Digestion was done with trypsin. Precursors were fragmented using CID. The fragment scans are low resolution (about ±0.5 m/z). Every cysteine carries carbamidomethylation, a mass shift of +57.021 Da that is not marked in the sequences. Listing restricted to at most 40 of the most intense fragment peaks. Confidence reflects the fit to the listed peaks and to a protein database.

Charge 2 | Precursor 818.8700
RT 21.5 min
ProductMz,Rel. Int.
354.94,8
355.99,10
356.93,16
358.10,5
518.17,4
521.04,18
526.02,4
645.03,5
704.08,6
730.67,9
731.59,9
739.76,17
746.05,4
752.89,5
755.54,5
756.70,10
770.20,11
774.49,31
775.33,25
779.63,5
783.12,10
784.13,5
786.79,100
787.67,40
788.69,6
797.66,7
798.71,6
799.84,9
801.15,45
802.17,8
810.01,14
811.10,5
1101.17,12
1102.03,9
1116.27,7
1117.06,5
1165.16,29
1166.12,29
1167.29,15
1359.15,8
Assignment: SAANKPGM[Oxidation]EVDNEMK [98%]
Mods: oxidation on M8; Calculated mass: 1635.7233 Da; Precursor error: +1.3 ppm; Intensity explained: 16%; Backbone bonds with an ion: 5 of 14; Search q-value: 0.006; Neutral mass: 1635.725 Da; Order taken from the database: S1-A2, N4-K5, P6-D11, N12-E13, M14-K15
Fragment assignments: y4 = 521.04, y10 = 1165.16, y12^2 +NK = 704.08, y13^2 +A = 739.76, b11 = 1116.27, b13 +NE = 1359.15, y13-18^2 = 730.67